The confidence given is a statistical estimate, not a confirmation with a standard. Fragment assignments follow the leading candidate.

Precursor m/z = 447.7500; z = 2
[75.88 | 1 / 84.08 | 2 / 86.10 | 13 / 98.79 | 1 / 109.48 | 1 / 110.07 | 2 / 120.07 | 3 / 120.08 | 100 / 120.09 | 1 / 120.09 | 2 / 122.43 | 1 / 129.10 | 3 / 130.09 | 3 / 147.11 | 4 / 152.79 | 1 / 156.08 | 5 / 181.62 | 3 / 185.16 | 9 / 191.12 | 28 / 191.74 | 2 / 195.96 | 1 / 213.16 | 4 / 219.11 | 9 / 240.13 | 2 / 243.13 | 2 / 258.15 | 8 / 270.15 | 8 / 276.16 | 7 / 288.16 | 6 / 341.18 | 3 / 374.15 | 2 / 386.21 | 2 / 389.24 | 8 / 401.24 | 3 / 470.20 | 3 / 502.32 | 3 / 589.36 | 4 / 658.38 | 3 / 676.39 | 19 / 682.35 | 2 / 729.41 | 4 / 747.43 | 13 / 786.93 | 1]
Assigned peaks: 120.08 immonium F, 191.12 a2, 676.39 y6, 86.10 immonium L/I, 747.43 y7, 219.11 b2, 270.15 internal SSL-18, 258.15 y2-18, 389.24 y3, 276.16 y2, 288.16 internal SSL, 589.36 y5, 147.11 y1, 729.41 y7-18, 129.10 y1-18, 401.24 internal SSLL, 502.32 y4, 130.09 y1-17, 658.38 y6-18, 243.13 internal LE, 84.08 immonium K-17
Peptide: FASSLLEK (prob. 0.99)
Modified residues: none
Formula: C41H67N9O13
Theoretical neutral mass: 893.4858 Da
Mass error: -0.4 ppm
Intensity explained: 82%
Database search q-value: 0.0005
Observed mass: 893.485 Da

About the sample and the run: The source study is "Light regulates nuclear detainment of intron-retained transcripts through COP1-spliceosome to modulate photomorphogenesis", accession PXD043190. Species: Arabidopsis thaliana. Sample details: genotype: DCS3 overexpression (HA tag); treatment: immunoprecipitation bait DCS3 (HA tag). Peptides were generated by digestion with trypsin. The instrument in this experiment was Orbitrap Fusion; ions were fragmented by HCD.